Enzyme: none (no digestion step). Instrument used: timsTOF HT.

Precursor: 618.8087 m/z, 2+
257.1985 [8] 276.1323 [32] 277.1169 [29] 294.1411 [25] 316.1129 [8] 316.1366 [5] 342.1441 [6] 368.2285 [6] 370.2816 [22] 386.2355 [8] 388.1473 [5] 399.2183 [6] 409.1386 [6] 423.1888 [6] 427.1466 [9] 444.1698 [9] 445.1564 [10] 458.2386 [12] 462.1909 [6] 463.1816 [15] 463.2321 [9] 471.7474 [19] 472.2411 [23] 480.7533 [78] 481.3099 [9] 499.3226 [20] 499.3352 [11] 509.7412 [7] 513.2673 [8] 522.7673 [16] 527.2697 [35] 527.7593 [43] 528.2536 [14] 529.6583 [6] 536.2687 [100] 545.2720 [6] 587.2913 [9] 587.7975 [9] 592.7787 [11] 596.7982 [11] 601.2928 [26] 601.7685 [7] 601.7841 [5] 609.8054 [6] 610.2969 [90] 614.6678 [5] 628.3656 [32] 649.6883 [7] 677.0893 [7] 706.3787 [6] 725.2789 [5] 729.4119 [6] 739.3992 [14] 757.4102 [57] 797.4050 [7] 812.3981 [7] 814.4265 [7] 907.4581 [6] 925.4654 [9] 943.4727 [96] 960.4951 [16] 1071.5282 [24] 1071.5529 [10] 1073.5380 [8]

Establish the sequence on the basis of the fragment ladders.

At charge 2+, a precursor m/z of 618.8087 gives a neutral mass of 1235.603 Da.

b ladder (N-terminus first), start = proton (1.007):
b2 257.1985: +256.1912 = a mass that would fit K + K
b3 370.2816: +113.0831 = L/I
b4 499.3226: +129.0410 = E
b5 628.3656: +129.0430 = E
b6 757.4102: +129.0446 = E
b7 814.4265: +57.0163 = G
b8 943.4727: +129.0462 = E
b9 1071.5282: +128.0555 = Q
From the final b ion to the whole peptide (MH+ minus water): 147.07 = F

Combined: (256.1912 Da)LEEEGEQF. These steps give only the mass of each gap. I and L are not distinguished.

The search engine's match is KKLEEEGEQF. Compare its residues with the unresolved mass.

256.1912 Da is KK, whose residues add up to 256.190.
Its calculated mass is 1235.603 Da, and the precursor gives 1235.603.

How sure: very high
Fragment ions: y(2) +QF (294.1411); y(3) +E (423.1888); b(2) +KK (257.1985); b(3) +L (370.2816); b(4) +E (499.3226); b(5) +E (628.3656); b(6) +E (757.4102); b(7) +G (814.4265); b(8) +E (943.4727); b(8) 2+ (472.2411); b(9) +Q (1071.5282); b(9) 2+ (536.2687); y(2)-H2O (276.1323); y(2)-NH3 (277.1169); y(4)-H2O (462.1909); y(4)-NH3 (463.1816); b(4)-H2O (481.3099); b(6)-H2O (739.3992); b(7)-NH3 (797.4050); b(8)-H2O (925.4654); b(8)-H2O 2+ (463.2321); b(9)-H2O 2+ (527.2697); b(9)-NH3 2+ (527.7593); a(6) (729.4119); p-H2O 2+ (609.8054); p-NH3 2+ (610.2969); int. EEG (316.1129); int. EGEQ (444.1698); int. EEEG (445.1564)